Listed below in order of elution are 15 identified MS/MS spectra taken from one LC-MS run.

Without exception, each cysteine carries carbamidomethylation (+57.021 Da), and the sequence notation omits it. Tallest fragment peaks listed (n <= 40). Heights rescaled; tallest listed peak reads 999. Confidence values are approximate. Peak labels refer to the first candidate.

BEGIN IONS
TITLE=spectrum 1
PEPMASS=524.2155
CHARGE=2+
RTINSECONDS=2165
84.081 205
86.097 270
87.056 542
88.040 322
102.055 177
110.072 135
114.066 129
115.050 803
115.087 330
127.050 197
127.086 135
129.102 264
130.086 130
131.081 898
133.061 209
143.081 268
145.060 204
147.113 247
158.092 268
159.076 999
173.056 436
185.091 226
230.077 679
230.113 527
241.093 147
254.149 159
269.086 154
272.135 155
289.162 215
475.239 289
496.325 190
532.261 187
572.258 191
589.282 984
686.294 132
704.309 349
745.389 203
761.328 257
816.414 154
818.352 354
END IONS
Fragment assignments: 133.061: y(1), 289.162: y(2), 475.239: y(3), 532.261: y(4), 589.282: y(5), 704.309: y(6), 761.328: y(7), 818.352: y(8), 115.050: b(2), 230.077: b(3), 272.135: y(2)-17, 572.258: y(5)-17, 686.294: y(6)-18, 269.086: b(4)-18, 87.056: a(2), 145.060: internal GD-28, 173.056: internal GD, 88.040: imm(D)
Candidates:
  GGDGGDGGWRN	very strong, 99%
PTMs: none; Formula: C41H58N16O17

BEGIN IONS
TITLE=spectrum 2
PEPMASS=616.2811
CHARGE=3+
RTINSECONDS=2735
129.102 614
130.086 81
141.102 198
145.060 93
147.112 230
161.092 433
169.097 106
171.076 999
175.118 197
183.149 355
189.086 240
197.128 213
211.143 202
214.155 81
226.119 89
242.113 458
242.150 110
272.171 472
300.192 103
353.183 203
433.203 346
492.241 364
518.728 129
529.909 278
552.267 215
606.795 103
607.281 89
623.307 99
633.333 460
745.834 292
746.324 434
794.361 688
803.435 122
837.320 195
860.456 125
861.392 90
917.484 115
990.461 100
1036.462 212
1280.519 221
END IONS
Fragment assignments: 147.112: y(1), 492.241: y(5), 837.320: y(8), 1036.462: y(10), 518.728: y(10)^2, 1280.519: y(12), 745.834: y(14)^2, 794.361: y(15)^2, 529.909: y(15)^3, 189.086: b(2), 129.102: y(1)-18, 130.086: y(1)-17, 171.076: b(2)-18, 242.113: b(3)-18, 161.092: a(2), 141.102: internal AP-28, 145.060: internal GS, 169.097: internal AP, 183.149: internal PI-28, 211.143: internal PI, 353.183: internal SAPP, 552.267: internal PPIED
Candidates:
  TSAPPIEDAKDDDGSSNK	strong, 90%
PTMs: none; Formula: C74H119N21O34

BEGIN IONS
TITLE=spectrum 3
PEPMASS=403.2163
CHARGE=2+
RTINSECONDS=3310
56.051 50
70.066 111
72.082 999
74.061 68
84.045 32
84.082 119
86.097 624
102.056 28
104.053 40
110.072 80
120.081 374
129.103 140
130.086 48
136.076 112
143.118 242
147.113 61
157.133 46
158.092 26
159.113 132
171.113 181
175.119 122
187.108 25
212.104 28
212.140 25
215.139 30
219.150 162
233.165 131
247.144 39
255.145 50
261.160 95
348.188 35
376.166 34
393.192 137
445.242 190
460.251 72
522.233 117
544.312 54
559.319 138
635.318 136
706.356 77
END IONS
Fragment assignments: 175.119: y(1), 393.192: y(3), 522.233: y(4), 635.318: y(5), 706.356: y(6), 171.113: b(2), 158.092: y(1)-17, 376.166: y(3)-17, 143.118: a(2), 72.082: imm(V), 84.045: imm(E-18), 86.097: imm(L/I), 102.056: imm(E), 104.053: imm(M)
Candidates:
  VALESMR	very strong, 99%
PTMs: none; Formula: C33H60N10O11S

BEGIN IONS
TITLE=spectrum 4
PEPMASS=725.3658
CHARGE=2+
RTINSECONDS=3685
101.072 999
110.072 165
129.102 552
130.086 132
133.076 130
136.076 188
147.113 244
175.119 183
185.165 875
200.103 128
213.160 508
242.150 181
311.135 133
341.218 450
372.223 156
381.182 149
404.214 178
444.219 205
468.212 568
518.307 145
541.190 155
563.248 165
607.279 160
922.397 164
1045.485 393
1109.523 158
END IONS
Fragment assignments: 147.113: y(1), 381.182: y(3), 468.212: y(4), 1109.523: y(10), 213.160: b(2), 341.218: b(3), 129.102: y(1)-18, 130.086: y(1)-17, 404.214: y(4)-64, 185.165: a(2), 200.103: internal QA, 242.150: internal LQ, 101.072: imm(Q)
Candidates:
  VLQAQDDVISSM[Oxidation]K	strong, 90%
PTMs: oxidation on M12; Formula: C60H104N16O23S

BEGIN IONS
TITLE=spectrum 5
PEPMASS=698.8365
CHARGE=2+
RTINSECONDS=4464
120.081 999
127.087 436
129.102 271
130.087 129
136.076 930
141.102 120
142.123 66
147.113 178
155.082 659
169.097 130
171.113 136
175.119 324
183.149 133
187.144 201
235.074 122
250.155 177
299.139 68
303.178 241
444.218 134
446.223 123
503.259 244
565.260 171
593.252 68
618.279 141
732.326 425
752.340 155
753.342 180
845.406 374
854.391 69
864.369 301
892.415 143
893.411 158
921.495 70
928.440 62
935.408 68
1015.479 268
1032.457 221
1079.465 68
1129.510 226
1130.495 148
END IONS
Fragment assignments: 147.113: y(1), 864.369: y(7), 935.408: y(8), 1032.457: y(9), 1129.510: y(10), 565.260: y(10)^2, 155.082: b(2), 129.102: y(1)-18, 130.087: y(1)-17, 250.155: b(3)-18, 127.087: a(2), 593.252: internal PPAPDD, 120.081: imm(F)
Candidates:
  GPLPPAPDDQFDK	strong, 90%
PTMs: none; Formula: C63H93N15O21

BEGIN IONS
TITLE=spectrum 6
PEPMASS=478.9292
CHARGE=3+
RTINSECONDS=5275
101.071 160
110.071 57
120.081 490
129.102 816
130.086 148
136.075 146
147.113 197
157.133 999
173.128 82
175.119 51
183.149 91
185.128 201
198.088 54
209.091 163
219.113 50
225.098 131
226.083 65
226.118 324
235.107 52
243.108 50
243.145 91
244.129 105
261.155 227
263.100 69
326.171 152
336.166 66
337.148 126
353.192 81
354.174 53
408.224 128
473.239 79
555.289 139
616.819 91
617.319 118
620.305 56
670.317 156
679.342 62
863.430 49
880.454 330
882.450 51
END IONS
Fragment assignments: 147.113: y(1), 261.155: y(2), 408.224: y(3), 555.289: y(4), 670.317: y(5), 880.454: y(7), 185.128: b(2), 129.102: y(1)-18, 130.086: y(1)-17, 243.145: y(2)-18, 244.129: y(2)-17, 863.430: y(7)-17, 616.819: y(10)-18^2, 617.319: y(10)-17^2, 157.133: a(2), 235.107: internal DF-28, 243.108: internal QN, 263.100: internal DF, 326.171: internal PID, 473.239: internal PIDF, 620.305: internal PIDFF, 101.071: imm(Q), 120.081: imm(F)
Candidates:
  ALQNKPIDFFNK	very strong, 99%
PTMs: none; Formula: C67H103N17O18

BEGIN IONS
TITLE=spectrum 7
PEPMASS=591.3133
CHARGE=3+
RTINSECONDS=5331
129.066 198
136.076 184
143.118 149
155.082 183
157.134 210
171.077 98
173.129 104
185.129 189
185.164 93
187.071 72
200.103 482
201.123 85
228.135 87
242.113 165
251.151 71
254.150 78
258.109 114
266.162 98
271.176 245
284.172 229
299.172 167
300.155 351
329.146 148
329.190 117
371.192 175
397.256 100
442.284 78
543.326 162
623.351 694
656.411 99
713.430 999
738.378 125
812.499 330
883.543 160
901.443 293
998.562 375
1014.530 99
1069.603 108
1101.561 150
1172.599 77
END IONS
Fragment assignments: 284.172: y(2), 397.256: y(3), 623.351: y(5), 738.378: y(6), 901.443: y(7), 1014.530: y(8), 1101.561: y(9), 1172.599: y(10), 129.066: b(2), 200.103: b(3), 299.172: b(4), 266.162: y(2)-18, 271.176: a(4), 228.135: internal GAV, 136.076: imm(Y)
Candidates:
  AGAVISTASIYDPELHK	very strong, 99%
PTMs: none; Formula: C79H126N20O26
Apparently also in the isolation window: LADAVGLTLGPR (2+), giving 185.129: b(2), 300.155: b(3), 371.192: b(4), 543.326: y(5), 656.411: y(6), 713.430: y(7), 812.499: y(8), 883.543: y(9), 998.562: y(10), 1069.603: y(11)

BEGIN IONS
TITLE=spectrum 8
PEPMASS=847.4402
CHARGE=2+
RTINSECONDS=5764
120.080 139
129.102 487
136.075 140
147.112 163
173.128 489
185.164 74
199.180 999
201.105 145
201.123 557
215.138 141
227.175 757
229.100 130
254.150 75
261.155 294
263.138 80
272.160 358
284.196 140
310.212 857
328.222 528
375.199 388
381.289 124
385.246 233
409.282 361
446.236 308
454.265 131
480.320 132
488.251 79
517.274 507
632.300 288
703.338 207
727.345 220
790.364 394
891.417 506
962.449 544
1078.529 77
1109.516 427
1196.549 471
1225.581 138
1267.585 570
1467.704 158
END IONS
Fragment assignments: 147.112: y(1), 261.155: y(2), 375.199: y(3), 446.236: y(4), 517.274: y(5), 632.300: y(6), 703.338: y(7), 790.364: y(8), 891.417: y(9), 962.449: y(10), 1109.516: y(11), 1196.549: y(12), 1267.585: y(13), 1467.704: y(15), 227.175: b(2), 328.222: b(3), 129.102: y(1)-18, 310.212: b(3)-18, 409.282: b(4)-18, 480.320: b(5)-18, 199.180: a(2), 173.128: internal TV-28, 201.123: internal TV, 215.138: internal IT, 254.150: internal TVA-18, 272.160: internal TVA, 385.246: internal ITVA, 120.080: imm(F)
Candidates:
  LITVASFATSADAANNK	very strong, 99%
PTMs: none; Formula: C73H120N20O26

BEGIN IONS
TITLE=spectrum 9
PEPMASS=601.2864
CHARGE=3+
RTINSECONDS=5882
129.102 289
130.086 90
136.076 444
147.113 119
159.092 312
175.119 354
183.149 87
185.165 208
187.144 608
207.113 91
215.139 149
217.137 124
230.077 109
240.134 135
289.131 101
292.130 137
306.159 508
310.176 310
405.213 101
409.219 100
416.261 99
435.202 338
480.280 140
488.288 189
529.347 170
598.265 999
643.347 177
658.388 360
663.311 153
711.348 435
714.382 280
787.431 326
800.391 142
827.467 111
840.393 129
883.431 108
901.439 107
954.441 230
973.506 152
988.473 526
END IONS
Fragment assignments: 175.119: y(1), 306.159: y(2), 435.202: y(3), 598.265: y(4), 711.348: y(5), 840.393: y(6), 954.441: y(7), 289.131: y(2)-17, 240.134: b(2)-18, 136.076: imm(Y)
Candidates:
  EKLENFSNELYEMR	very strong, 99%
PTMs: none; Formula: C78H120N20O27S
Apparently also in the isolation window: LFHETTATALAYGIYK (3+), giving 147.113: y(1), 310.176: y(2), 480.280: y(4), 643.347: y(5), 714.382: y(6), 800.391: b(7), 827.467: y(7), 901.439: b(8)

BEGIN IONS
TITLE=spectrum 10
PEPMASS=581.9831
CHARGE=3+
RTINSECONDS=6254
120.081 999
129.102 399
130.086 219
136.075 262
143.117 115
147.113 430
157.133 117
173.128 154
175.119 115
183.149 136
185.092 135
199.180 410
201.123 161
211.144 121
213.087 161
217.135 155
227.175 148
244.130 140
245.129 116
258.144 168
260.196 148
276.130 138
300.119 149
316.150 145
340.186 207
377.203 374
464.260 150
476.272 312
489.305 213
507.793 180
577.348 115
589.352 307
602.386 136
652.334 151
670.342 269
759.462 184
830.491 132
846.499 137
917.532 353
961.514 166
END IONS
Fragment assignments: 147.113: y(1), 377.203: y(3), 476.272: y(4), 589.352: y(5), 759.462: y(7), 846.499: y(8), 961.514: y(9), 244.130: b(2), 670.342: b(6), 129.102: y(1)-18, 130.086: y(1)-17, 258.144: y(2)-18, 652.334: b(6)-18, 316.150: internal SID, 340.186: internal PLE
Candidates:
  KDPLESIDSGLLVTEK	very strong, 99%
PTMs: none; Formula: C76H130N18O28

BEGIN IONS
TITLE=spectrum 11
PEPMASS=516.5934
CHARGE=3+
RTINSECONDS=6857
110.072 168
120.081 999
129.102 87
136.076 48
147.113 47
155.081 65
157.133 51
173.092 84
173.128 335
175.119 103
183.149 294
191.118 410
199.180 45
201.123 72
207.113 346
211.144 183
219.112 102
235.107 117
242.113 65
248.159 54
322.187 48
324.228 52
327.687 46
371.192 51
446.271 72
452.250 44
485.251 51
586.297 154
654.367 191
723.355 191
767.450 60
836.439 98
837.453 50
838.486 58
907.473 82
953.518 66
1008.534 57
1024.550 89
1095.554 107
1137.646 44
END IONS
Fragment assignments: 175.119: y(1), 322.187: y(2), 485.251: y(3), 586.297: y(4), 723.355: y(5), 836.439: y(6), 907.473: y(7), 1008.534: y(8), 1095.554: y(9), 219.112: b(2), 191.118: a(2), 155.081: internal TA-18, 173.092: internal TA, 207.113: internal FS-28, 235.107: internal FS, 110.072: imm(H), 120.081: imm(F), 136.076: imm(Y)
Candidates:
  AFSFSTALHTYFR	very strong, 99%
PTMs: none; Formula: C74H102N18O19

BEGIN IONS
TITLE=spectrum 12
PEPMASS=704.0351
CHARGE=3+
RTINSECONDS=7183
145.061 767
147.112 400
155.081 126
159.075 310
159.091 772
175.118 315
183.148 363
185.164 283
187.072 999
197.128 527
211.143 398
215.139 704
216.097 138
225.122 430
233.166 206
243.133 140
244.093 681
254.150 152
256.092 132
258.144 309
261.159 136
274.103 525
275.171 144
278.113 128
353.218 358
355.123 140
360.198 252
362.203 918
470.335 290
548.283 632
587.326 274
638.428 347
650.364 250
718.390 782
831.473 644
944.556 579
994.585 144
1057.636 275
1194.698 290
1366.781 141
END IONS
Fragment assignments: 147.112: y(1), 275.171: y(2), 362.203: y(3), 548.283: y(4), 718.390: y(6), 831.473: y(7), 944.556: y(8), 1057.636: y(9), 1194.698: y(10), 1366.781: y(12), 145.061: b(2), 274.103: b(3), 258.144: y(2)-17, 256.092: b(3)-18, 159.075: internal GE-28, 187.072: internal GE, 215.139: internal EI-28, 216.097: internal SQ, 225.122: internal EI-18, 243.133: internal EI, 244.093: internal GEG, 159.091: imm(W)
Candidates:
  SGEGGEINATHLLLGIWSQK	very strong, 99%
PTMs: none; Formula: C93H148N26O30

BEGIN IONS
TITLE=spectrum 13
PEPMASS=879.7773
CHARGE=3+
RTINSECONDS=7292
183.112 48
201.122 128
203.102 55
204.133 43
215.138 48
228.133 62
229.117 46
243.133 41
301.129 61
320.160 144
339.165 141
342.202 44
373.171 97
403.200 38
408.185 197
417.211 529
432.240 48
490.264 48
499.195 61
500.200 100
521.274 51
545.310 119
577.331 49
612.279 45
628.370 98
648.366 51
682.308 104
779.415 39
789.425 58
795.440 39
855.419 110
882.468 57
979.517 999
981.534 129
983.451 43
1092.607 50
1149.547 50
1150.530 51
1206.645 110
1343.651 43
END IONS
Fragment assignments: 577.331: y(5), 648.366: y(6), 795.440: y(7), 882.468: y(8), 979.517: y(9), 490.264: y(9)^2, 1092.607: y(10), 1206.645: y(11), 203.102: b(2), 342.202: internal LDL, 403.200: internal PSFA
Candidates:
  TTCTPANTGSVLDLNLPSFALSTTR	strong, 90%
PTMs: only the fixed ones; Formula: C112H185N31O40S

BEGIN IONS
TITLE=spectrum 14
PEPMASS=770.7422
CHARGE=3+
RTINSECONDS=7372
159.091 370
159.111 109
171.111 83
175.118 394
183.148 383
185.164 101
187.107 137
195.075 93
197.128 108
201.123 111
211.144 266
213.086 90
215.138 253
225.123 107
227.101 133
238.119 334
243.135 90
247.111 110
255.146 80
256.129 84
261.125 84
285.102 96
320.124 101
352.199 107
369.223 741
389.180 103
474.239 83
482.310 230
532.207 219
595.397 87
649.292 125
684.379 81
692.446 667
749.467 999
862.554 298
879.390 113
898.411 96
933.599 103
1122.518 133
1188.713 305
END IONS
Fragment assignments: 175.118: y(1), 369.223: y(3), 482.310: y(4), 595.397: y(5), 692.446: y(6), 749.467: y(7), 862.554: y(8), 933.599: y(9), 1188.713: y(12), 649.292: b(6), 1122.518: b(10), 255.146: y(2)-17, 352.199: y(3)-17, 213.086: b(2)-18, 532.207: b(5)-18, 171.111: internal LG, 183.148: internal PL-28, 211.144: internal PL, 238.119: internal PGT-18, 247.111: internal VM[Oxidation], 256.129: internal PGT, 320.124: internal GFD, 474.239: internal VM[Oxidation]IN
Candidates:
  ETGFDVVM[Oxidation]INPGTALGPLLPPR	strong, 90%
PTMs: oxidation on M8; Formula: C104H168N26O31S

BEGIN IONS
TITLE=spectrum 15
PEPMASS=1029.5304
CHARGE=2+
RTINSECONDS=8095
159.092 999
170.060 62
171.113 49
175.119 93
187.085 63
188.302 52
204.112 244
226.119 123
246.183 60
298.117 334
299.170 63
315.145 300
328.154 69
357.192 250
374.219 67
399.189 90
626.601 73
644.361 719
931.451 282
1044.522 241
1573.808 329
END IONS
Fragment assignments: 246.183: y(2), 644.361: y(6), 1044.522: y(10), 1573.808: y(15), 171.113: b(2), 357.192: b(3), 226.119: internal QP, 315.145: internal WQ, 399.189: internal DPSV, 159.092: imm(W)
Candidates:
  GLWQPFTALLGDDPSVDVK	strong, 90%
PTMs: none; Formula: C95H144N22O29

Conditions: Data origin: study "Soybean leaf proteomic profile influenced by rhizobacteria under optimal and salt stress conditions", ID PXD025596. Organism of origin: Glycine max. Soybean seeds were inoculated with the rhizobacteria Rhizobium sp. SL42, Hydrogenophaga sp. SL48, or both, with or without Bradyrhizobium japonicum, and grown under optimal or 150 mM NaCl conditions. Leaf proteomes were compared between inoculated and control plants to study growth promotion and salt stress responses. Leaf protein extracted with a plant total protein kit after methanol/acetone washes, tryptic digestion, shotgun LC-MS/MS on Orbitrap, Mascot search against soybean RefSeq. Sample conditions: material: leaf; setting: growth chamber, vermiculite; time: 28 days after planting. Digestion protease: trypsin. The spectra were recorded on Q Exactive HF.